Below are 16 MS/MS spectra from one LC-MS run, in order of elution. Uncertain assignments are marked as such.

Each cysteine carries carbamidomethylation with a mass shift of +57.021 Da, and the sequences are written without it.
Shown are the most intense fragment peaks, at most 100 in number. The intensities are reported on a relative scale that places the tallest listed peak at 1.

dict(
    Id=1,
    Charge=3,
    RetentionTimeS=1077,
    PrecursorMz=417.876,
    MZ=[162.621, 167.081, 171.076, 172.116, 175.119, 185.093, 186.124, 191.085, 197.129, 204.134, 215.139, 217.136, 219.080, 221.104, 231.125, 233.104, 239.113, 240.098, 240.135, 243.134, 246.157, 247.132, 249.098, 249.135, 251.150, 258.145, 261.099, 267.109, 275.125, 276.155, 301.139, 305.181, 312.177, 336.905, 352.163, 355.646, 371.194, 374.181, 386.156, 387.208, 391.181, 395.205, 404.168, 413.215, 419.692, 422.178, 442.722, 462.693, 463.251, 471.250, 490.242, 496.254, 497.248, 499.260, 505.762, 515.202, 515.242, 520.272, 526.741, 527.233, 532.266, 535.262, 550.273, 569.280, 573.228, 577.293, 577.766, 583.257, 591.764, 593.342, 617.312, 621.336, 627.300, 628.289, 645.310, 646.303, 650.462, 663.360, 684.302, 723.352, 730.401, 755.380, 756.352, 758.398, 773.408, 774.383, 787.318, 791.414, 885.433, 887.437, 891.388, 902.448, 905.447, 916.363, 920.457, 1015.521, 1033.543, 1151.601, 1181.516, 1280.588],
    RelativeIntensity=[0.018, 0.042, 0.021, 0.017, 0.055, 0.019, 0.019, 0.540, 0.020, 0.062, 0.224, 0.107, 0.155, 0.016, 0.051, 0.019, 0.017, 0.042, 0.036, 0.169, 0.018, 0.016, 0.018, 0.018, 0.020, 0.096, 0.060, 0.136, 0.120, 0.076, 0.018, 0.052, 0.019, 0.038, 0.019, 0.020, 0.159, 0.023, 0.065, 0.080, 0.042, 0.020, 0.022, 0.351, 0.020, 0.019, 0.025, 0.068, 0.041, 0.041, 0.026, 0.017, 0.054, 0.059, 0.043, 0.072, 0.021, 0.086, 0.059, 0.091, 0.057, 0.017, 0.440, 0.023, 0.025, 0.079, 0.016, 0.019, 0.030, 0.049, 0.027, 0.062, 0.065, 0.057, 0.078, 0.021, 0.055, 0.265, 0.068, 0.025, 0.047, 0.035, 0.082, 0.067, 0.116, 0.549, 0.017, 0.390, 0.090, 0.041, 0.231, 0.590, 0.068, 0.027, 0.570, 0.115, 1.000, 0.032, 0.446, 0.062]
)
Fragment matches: 191.085 is a(2) | 215.139 is int. LE-CO | 219.080 is b(2) | 239.113 is int. HE-CO | 243.134 is int. LE | 247.132 is int. HH-CO | 249.098 is int. HE-H2O | 251.150 is int. IH | 258.145 is y(2)-H2O | 267.109 is int. HE | 275.125 is int. HH | 276.155 is y(2) | 371.194 is int. LEQ | 386.156 is int. HHE-H2O | 387.208 is y(6)-H2O++ | 395.205 is y(3)-H2O | 404.168 is int. HHE | 413.215 is y(3) | 532.266 is y(4)-H2O | 550.273 is y(4) | 663.360 is y(5) | 773.408 is y(6)-H2O | 774.383 is y(6)-NH3 | 791.414 is y(6) | 902.448 is y(7)-H2O | 920.457 is y(7) | 1015.521 is y(8)-H2O | 1033.543 is y(8)
Leading candidate: SMLEQIHHEK, probability 99%
Modified residues: none
Calculated mass: 1250.6078 Da
Matched intensity: 64%

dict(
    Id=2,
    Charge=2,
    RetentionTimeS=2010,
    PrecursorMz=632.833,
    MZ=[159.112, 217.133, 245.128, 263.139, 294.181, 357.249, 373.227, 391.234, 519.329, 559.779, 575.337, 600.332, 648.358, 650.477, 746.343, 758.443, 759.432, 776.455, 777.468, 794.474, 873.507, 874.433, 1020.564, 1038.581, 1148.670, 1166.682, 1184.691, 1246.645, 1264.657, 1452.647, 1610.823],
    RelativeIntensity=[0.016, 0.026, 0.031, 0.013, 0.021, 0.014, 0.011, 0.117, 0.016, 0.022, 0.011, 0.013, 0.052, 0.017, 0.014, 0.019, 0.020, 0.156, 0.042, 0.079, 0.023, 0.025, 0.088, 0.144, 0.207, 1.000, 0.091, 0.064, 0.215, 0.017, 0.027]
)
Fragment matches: 294.181 is y(2) | 391.234 is y(3) | 519.329 is y(4) | 559.779 is b(8)++ | 648.358 is b(5)-H3PO4 | 746.343 is b(5) | 776.455 is b(6)-H3PO4 | 777.468 is y(6)-NH3 | 873.507 is b(7)-H3PO4 | 874.433 is b(6) | 1264.657 is precursor
Leading candidate: RFS[+79.9663]FKKPFK, probability 99%
Modified residues: phosphorylation on S3
Calculated mass: 1263.6529 Da
Matched intensity: 27%

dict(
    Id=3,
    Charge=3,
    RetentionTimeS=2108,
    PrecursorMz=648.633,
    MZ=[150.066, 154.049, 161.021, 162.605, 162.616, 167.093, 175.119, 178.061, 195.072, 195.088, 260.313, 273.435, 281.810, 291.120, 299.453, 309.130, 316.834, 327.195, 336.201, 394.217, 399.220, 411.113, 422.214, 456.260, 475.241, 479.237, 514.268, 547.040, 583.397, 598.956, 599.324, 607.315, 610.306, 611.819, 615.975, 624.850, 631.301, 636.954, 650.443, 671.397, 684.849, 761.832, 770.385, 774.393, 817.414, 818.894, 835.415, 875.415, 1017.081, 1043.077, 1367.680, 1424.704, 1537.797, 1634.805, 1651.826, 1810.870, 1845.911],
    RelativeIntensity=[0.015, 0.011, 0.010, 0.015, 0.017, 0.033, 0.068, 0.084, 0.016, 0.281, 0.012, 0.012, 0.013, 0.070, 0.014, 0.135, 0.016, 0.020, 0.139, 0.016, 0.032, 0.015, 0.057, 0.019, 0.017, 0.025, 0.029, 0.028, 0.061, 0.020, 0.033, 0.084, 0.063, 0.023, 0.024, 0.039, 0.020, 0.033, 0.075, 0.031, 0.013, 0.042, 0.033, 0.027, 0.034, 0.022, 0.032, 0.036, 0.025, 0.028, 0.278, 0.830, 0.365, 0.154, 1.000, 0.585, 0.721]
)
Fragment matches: 167.093 is a(2) | 175.119 is y(1) | 195.088 is b(2) | 291.120 is b(3)-H2O | 309.130 is b(3) | 327.195 is y(6)-H2O++ | 336.201 is y(6)++ | 394.217 is a(4) | 399.220 is y(8)-H3PO4++ | 422.214 is b(4) | 479.237 is b(5) | 514.268 is y(10)-H3PO4++ | 607.315 is y(11)-H3PO4++ | 615.975 is precursor-H3PO4+++ | 671.397 is y(6) | 875.415 is y(16)++ | 1367.680 is y(13)-H3PO4 | 1424.704 is y(14)-H3PO4 | 1537.797 is y(15)-H3PO4 | 1651.826 is y(16)-H3PO4
Leading candidate: GHNLGPGWTEGS[+79.9663]PTAARR, probability 95%
Modified residues: phosphorylation on S12
Calculated mass: 1942.8799 Da
Matched intensity: 60%

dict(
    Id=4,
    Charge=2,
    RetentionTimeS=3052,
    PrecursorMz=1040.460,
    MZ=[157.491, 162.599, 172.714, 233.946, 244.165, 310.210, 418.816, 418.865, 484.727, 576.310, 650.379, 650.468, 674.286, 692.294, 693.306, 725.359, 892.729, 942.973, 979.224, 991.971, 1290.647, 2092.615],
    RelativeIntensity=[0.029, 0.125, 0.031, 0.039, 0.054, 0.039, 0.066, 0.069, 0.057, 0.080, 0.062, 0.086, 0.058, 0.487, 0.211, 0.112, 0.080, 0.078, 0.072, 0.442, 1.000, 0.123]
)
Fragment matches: 244.165 is y(2) | 674.286 is y(6)-H2O | 692.294 is y(6) | 725.359 is b(7) | 1290.647 is b(13)-H3PO4
Leading candidate: AEERPAAPGLSQT[+79.9663]PPSS[+79.9663]PK, probability 25%; alternatively AEERPAAPGLSQT[+79.9663]PPS[+79.9663]SPK, probability 15%; alternatively AEERPAAPGLS[+79.9663]QTPPSS[+79.9663]PK, probability 10%; alternatively AEERPAAPGLS[+79.9663]QTPPS[+79.9663]SPK, probability 5%
The doubt is over which residue is modified.

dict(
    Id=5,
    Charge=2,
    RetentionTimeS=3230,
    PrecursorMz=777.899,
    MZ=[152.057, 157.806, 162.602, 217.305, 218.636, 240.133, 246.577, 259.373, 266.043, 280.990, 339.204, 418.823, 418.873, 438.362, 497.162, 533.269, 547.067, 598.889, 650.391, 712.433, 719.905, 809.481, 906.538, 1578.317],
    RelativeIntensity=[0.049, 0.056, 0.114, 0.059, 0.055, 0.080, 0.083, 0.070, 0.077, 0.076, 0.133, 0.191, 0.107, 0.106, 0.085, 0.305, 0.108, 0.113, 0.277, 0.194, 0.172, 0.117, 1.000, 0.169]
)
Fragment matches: 240.133 is a(3) | 712.433 is y(7) | 809.481 is y(8) | 906.538 is y(9)
Leading candidate: [-17.0265]-QGVVTT[+79.9663]PPPPSVGKK, probability 50%; alternatively [-17.0265]-QGVVT[+79.9663]TPPPPSVGKK, probability 10%
The doubt is over which residue is modified.

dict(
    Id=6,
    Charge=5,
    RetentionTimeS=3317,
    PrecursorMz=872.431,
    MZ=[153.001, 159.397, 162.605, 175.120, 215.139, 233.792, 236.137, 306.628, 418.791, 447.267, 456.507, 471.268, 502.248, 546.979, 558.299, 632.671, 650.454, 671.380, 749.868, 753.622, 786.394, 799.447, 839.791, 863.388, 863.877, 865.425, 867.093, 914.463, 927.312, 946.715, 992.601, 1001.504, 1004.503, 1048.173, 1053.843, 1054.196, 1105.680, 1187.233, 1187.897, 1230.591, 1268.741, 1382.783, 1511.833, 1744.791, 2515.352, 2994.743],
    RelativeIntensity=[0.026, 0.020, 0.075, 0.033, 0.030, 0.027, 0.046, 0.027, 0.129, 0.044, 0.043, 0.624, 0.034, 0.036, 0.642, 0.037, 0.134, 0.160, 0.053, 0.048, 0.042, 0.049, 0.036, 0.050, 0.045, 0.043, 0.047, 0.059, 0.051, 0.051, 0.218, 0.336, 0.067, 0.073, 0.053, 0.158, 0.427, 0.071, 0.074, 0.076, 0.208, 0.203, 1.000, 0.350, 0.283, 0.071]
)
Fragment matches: 175.120 is y(1) | 215.139 is int. TL | 236.137 is y(4)++ | 447.267 is b(8)++ | 471.268 is y(4) | 558.299 is y(5) | 671.380 is y(6) | 799.447 is y(7) | 867.093 is b(24)+++ | 914.463 is y(8) | 992.601 is b(9) | 1001.504 is y(9) | 1004.503 is b(19)-H2O++ | 1105.680 is b(10) | 1187.233 is b(33)+++ | 1268.741 is b(11) | 1382.783 is b(12) | 1511.833 is b(13)
Leading candidate: RRPTPATLVIYNEPSASGDDKQTTSNQTEAQSDQLSPAQR, probability 90%
Modified residues: none
Calculated mass: 4357.1171 Da
Matched intensity: 67%

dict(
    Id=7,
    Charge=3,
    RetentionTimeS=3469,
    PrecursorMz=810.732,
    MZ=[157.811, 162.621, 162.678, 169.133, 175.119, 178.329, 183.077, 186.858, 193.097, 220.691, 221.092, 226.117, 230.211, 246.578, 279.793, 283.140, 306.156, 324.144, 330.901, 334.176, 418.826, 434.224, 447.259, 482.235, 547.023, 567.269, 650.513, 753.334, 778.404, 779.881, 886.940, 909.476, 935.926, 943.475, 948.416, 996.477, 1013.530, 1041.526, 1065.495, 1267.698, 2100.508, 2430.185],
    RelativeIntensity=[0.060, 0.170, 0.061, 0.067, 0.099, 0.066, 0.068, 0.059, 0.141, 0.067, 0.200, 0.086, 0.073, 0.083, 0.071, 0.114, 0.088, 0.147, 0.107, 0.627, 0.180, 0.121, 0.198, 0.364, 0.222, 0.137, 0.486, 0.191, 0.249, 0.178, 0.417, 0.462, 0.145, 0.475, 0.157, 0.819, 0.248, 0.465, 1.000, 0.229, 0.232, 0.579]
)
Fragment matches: 175.119 is y(1) | 193.097 is a(2) | 221.092 is b(2) | 334.176 is b(3) | 447.259 is b(4) | 482.235 is y(4) | 886.940 is y(16)-H3PO4++ | 935.926 is y(16)++ | 943.475 is y(17)-H3PO4++ | 996.477 is y(9) | 1065.495 is y(10)-H3PO4 | 2430.185 is precursor
Leading candidate: GYLLLLTHNNKS[+79.9663]PSKSDYGSR, probability 85%
Modified residues: phosphorylation on S12
Calculated mass: 2429.1740 Da
Matched intensity: 51%

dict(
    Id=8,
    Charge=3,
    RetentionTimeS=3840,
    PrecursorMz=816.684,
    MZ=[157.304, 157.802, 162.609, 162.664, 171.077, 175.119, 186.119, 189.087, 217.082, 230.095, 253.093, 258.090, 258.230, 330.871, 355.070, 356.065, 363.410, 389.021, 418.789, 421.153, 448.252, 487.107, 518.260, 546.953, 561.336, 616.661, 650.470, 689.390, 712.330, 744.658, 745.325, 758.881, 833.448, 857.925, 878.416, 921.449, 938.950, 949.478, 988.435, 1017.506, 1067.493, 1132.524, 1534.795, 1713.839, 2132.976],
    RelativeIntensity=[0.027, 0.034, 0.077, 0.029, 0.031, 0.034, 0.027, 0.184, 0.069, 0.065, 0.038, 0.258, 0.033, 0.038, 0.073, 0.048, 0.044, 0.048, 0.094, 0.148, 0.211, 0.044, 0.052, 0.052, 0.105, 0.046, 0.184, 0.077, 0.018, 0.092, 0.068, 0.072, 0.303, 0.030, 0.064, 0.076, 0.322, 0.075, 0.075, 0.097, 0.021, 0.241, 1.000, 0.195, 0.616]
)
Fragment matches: 175.119 is y(1) | 189.087 is a(2) | 217.082 is b(2) | 421.153 is int. PCY | 448.252 is y(4) | 561.336 is y(5) | 689.390 is y(6) | 744.658 is y(19)+++ | 833.448 is y(8) | 938.950 is y(17)-H3PO4++ | 1067.493 is y(19)-H3PO4++ | 1132.524 is y(11)-H3PO4 | 1713.839 is y(16)-H3PO4
Leading candidate: SEPCYPDKQLDS[+79.9663]DGSQISVSR, probability 98%
Modified residues: phosphorylation on S12
Calculated mass: 2447.0312 Da
Matched intensity: 36%

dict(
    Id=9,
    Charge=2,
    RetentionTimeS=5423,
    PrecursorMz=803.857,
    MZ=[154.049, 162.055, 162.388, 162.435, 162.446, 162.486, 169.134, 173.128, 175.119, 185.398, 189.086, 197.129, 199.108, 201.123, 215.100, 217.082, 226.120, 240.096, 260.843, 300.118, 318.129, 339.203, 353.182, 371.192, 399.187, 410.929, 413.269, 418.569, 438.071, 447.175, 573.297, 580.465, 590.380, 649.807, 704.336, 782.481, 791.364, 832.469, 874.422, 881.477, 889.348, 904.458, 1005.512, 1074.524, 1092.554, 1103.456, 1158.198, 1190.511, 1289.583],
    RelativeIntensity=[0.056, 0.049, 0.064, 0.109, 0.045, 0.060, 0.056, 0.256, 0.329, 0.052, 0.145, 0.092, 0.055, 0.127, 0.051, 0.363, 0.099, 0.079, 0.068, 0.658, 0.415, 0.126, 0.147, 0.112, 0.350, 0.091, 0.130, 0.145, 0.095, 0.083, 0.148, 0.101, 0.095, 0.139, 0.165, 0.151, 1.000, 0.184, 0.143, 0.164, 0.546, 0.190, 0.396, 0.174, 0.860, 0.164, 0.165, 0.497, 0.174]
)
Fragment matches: 173.128 is int. TV-CO | 175.119 is y(1) | 189.086 is a(2) | 201.123 is int. TV | 217.082 is b(2) | 300.118 is b(3)-H2O | 318.129 is b(3) | 399.187 is b(4)-H2O | 573.297 is y(5)-H3PO4 | 704.336 is y(6)-H3PO4 | 791.364 is y(7)-H3PO4 | 889.348 is y(7) | 904.458 is y(8)-H3PO4 | 1190.511 is y(10) | 1289.583 is y(11)
Leading candidate: SETVSTLSMSS[+79.9663]LER, probability 55%; alternatively SETVSTLSMS[+79.9663]SLER, probability 45%
The doubt is over which residue is modified.

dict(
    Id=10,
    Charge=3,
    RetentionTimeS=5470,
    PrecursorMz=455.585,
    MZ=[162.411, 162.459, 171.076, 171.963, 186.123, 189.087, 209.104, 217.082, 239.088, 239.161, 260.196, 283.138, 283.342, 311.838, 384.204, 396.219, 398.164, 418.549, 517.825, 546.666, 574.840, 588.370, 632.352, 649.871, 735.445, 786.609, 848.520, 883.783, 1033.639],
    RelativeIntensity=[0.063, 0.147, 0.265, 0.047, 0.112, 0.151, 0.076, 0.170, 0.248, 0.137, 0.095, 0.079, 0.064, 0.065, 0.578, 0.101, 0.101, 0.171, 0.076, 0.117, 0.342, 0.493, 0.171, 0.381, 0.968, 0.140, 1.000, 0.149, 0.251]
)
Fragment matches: 186.123 is int. GK | 189.087 is a(2) | 217.082 is b(2) | 260.196 is y(2) | 574.840 is y(10)++ | 588.370 is y(5) | 632.352 is y(11)++ | 735.445 is y(6) | 848.520 is y(7) | 1033.639 is y(9)
Leading candidate: TDDGKLFSQLLK, probability 99%
Modified residues: none
Calculated mass: 1363.7347 Da
Matched intensity: 56%

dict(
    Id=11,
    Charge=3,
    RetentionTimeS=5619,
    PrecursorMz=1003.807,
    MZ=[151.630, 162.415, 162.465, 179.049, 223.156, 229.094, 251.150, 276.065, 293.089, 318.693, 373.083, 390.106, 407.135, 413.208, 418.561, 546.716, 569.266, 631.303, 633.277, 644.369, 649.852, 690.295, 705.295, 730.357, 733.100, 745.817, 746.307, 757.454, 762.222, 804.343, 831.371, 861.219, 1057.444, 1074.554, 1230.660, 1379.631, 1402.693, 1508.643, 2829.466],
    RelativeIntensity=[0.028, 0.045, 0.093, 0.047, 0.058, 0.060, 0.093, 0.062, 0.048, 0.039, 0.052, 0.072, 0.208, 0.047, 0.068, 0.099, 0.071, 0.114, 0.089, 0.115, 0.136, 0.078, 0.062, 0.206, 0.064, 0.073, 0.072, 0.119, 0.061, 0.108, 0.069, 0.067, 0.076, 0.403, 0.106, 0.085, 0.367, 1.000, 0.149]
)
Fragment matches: 223.156 is a(2) | 251.150 is b(2) | 631.303 is b(6) | 633.277 is b(11)++ | 644.369 is y(6) | 690.295 is b(12)++ | 730.357 is b(7) | 745.817 is b(13)-H2O++ | 746.307 is b(13)-NH3++ | 757.454 is y(7) | 804.343 is b(14)++ | 1074.554 is y(10) | 1230.660 is y(12) | 1402.693 is y(14) | 1508.643 is b(13)
Leading candidate: HIDGAHVYENENEVGDGVDAMINQGVVK, probability 90%
Modified residues: none
Calculated mass: 3008.3934 Da
Matched intensity: 62%

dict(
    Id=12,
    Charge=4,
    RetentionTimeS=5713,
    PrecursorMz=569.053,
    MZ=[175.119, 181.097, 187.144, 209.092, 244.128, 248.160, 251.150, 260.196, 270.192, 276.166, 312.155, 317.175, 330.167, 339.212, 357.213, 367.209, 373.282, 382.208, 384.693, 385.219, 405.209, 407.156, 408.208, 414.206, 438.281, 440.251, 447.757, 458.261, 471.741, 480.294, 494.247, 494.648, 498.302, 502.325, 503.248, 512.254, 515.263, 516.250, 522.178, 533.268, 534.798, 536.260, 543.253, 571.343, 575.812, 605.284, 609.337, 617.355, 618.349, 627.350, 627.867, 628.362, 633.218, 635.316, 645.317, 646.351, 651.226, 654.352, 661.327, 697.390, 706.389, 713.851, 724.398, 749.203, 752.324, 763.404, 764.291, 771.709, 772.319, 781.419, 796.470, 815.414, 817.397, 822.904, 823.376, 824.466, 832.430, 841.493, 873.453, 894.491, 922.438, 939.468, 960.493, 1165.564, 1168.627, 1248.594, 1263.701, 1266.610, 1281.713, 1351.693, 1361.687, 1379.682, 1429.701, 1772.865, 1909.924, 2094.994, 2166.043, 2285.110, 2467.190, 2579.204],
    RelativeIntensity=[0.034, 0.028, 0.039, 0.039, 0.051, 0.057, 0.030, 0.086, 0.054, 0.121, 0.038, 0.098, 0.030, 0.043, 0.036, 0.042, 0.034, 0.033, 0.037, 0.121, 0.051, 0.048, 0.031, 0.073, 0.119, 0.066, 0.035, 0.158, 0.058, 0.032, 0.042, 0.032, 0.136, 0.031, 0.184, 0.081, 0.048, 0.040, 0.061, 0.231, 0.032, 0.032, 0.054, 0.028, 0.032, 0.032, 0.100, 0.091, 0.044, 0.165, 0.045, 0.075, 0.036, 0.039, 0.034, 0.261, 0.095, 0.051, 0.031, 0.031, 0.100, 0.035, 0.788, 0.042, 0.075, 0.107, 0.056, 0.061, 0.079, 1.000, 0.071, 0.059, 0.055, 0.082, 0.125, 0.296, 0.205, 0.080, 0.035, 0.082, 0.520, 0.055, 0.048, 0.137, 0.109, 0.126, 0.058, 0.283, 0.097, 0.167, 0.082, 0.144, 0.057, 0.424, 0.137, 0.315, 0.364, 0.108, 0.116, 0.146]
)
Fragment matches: 244.128 is int. KD | 248.160 is y(2) | 251.150 is int. LH | 270.192 is b(2) | 312.155 is b(5)++ | 330.167 is int. DTL | 339.212 is b(3)-H3PO4 | 367.209 is y(3)-H2O | 382.208 is y(7)-H2O++ | 385.219 is y(3) | 438.281 is b(4)-H3PO4 | 447.757 is y(8)++ | 458.261 is int. KDTL | 480.294 is y(4)-H2O | 498.302 is y(4) | 536.260 is b(4) | 605.284 is b(5)-H2O | 609.337 is y(5)-H2O | 627.350 is y(5) | 654.352 is b(6)-H3PO4 | 706.389 is y(6)-H2O | 724.398 is y(6) | 752.324 is b(6) | 763.404 is y(7)-H2O | 781.419 is y(7) | 815.414 is b(15)-NH3++ | 823.376 is b(7) | 824.466 is b(8)-H3PO4 | 894.491 is y(8) | 922.438 is b(8) | 1165.564 is b(10) | 1168.627 is b(11)-H3PO4 | 1248.594 is b(11)-H2O | 1266.610 is b(11) | 1281.713 is b(12)-H3PO4 | 1351.693 is a(12) | 1361.687 is b(12)-H2O | 1379.682 is b(12)
Leading candidate: RLS[+79.9663]VSEAVKDTLIGPELHTK, probability 98%
Modified residues: phosphorylation on S3
Calculated mass: 2272.1828 Da
Matched intensity: 52%

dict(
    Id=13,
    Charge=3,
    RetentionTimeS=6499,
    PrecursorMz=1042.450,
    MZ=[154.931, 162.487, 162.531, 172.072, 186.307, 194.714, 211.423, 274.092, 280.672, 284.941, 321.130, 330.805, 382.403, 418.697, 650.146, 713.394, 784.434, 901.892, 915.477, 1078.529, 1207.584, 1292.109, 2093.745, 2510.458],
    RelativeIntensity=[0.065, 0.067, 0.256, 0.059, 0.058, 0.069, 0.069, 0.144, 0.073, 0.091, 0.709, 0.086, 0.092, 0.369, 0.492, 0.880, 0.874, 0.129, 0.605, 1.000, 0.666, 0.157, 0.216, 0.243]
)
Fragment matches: 713.394 is y(6) | 784.434 is y(7) | 915.477 is y(8) | 1078.529 is y(9) | 1207.584 is y(10) | 1292.109 is y(22)-H3PO4++
Leading candidate: ESIDHENKAYS[+79.9663]FCGTVEYMAPEVVNR, probability 35%; alternatively ESIDHENKAYSFCGT[+79.9663]VEYMAPEVVNR, probability 15%; alternatively ES[+79.9663]IDHENKAYSFCGTVEYMAPEVVNR, probability 5%
The doubt is over which residue is modified.

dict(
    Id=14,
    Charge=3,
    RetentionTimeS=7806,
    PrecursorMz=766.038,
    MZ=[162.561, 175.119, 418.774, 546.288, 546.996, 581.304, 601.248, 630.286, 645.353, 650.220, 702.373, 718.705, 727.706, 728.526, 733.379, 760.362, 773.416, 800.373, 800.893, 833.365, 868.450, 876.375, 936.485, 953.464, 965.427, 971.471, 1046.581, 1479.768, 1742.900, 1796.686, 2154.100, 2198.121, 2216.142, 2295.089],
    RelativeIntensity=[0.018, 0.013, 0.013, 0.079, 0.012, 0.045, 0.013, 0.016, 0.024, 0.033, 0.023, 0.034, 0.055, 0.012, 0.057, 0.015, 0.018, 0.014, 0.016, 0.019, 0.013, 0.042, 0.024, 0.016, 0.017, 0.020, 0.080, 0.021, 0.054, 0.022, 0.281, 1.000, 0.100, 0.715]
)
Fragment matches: 175.119 is y(1) | 581.304 is y(9)++ | 702.373 is y(11)++ | 733.379 is precursor-H3PO4+++ | 760.362 is b(12)++ | 936.485 is y(15)++ | 1046.581 is y(8) | 1742.900 is y(14)
Leading candidate: RTS[+79.9663]EPIEIEDRLESLICR, probability 65%; alternatively RT[+79.9663]SEPIEIEDRLESLICR, probability 25%
The doubt is over which residue is modified.

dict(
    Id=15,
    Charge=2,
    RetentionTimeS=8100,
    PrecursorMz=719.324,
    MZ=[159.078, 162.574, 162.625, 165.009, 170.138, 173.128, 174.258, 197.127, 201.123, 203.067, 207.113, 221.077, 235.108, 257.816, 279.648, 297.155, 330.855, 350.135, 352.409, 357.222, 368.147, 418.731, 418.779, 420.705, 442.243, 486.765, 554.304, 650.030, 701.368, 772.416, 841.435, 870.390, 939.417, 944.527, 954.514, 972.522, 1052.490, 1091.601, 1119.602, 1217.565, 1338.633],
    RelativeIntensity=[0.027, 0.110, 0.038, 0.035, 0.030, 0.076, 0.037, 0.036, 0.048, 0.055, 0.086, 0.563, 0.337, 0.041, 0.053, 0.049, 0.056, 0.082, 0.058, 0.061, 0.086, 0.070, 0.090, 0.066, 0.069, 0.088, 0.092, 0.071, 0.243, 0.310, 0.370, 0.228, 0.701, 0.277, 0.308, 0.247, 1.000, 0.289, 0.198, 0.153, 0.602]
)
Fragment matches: 159.078 is int. AS | 173.128 is a(2) | 201.123 is b(2) | 203.067 is y(2)-H2O | 207.113 is int. FS-CO | 221.077 is y(2) | 235.108 is int. FS | 350.135 is y(3)-H2O | 357.222 is b(3) | 368.147 is y(3) | 486.765 is b(9)-H3PO4++ | 554.304 is b(5)-H3PO4 | 701.368 is b(6)-H3PO4 | 772.416 is b(7)-H3PO4 | 870.390 is b(7) | 939.417 is b(8)-H2O | 972.522 is b(9)-H3PO4 | 1052.490 is b(9)-H2O | 1119.602 is b(10)-H3PO4 | 1217.565 is b(10)
Leading candidate: SLRQS[+79.9663]FASLFSD, probability 98%
Modified residues: phosphorylation on S5
Calculated mass: 1436.6337 Da
Matched intensity: 63%

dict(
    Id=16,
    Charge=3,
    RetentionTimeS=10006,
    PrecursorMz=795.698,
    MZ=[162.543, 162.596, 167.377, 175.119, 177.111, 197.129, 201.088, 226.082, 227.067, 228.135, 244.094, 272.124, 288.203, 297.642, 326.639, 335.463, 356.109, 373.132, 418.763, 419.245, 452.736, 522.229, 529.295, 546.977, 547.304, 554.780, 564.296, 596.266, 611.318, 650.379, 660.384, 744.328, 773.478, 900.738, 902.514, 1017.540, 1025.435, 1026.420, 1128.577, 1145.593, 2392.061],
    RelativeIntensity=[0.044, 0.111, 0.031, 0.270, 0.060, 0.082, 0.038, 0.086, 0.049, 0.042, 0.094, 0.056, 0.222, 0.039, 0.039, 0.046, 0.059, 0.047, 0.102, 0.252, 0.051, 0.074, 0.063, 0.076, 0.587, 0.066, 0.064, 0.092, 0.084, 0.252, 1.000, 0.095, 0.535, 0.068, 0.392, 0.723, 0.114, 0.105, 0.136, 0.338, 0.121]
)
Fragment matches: 175.119 is y(1) | 226.082 is int. EN-H2O | 228.135 is int. VQ | 244.094 is int. EN | 288.203 is y(2) | 419.245 is y(3) | 529.295 is y(4)-H2O | 547.304 is y(4) | 564.296 is y(9)-H2O++ | 596.266 is b(5)-NH3 | 660.384 is y(5) | 744.328 is b(6) | 773.478 is y(6) | 902.514 is y(7) | 1017.540 is y(8) | 1128.577 is y(9)-NH3 | 1145.593 is y(9)
Leading candidate: QIENQMS[+79.9663]TEVQDELLQMLR, probability 60%; alternatively QIENQMST[+79.9663]EVQDELLQMLR, probability 40%
The doubt is over which residue is modified.

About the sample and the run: The sample under study is from Carassius carassius. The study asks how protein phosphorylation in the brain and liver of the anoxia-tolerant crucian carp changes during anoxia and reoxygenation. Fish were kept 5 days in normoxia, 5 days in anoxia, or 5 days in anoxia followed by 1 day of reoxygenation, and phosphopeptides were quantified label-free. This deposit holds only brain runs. Conditions of this sample: material: brain; extract: phosphopeptides (TiO2 enrichment). Protein cleavage by trypsin. The peptides were measured on Q Exactive.